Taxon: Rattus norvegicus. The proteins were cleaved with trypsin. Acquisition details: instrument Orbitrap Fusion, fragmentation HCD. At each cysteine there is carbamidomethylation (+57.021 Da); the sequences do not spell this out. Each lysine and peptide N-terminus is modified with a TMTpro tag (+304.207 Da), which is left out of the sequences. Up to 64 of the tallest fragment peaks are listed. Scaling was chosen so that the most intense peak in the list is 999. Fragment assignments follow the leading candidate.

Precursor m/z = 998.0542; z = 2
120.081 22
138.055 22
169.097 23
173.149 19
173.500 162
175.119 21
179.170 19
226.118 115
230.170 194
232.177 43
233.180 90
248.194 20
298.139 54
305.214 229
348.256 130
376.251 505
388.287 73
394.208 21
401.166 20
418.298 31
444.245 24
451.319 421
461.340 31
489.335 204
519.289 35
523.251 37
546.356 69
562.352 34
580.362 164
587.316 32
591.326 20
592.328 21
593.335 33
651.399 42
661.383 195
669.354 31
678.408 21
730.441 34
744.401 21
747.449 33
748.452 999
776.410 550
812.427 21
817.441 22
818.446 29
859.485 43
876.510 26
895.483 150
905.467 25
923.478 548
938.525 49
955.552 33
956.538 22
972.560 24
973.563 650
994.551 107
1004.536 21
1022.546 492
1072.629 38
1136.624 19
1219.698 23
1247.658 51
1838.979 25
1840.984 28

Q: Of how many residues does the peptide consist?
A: It contains 13 residues.

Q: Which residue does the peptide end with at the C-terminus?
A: The residue is lysine (K).

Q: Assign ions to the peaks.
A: 451.319: y1 | 580.362: y2 | 651.399: y3 | 748.452: y4 | 876.510: y5 | 973.563: y6 | 1072.629: y7 | 1219.698: y8 | 376.251: b1 | 489.335: b2 | 546.356: b3 | 661.383: b4 | 776.410: b5 | 923.478: b6 | 1022.546: b7 | 1247.658: b9 | 562.352: y2-H2O | 730.441: y4-H2O | 859.485: y5-NH3 | 955.552: y6-H2O | 956.538: y6-NH3 | 905.467: b6-H2O | 1004.536: b7-H2O | 348.256: a1 | 461.340: a2 | 895.483: a6 | 994.551: a7 | 169.097: int PA | 226.118: int PQ | 298.139: int PAE | 394.208: int PQPA | 401.166: int LGDD | 523.251: int PQPAE | 120.081: immonium F | 305.214: tag ion

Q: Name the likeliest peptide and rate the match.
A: ALGDDFVPQPAEK (0.99)

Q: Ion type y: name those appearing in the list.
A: y1, y2, y3, y4, y5, y6, y7 and y8.

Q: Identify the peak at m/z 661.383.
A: The peak at m/z 661.383 is b4: the first 4 residues (ALGD), charge 1+.

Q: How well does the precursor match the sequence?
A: The calculated m/z is 998.0558, so the error is -1.6 ppm.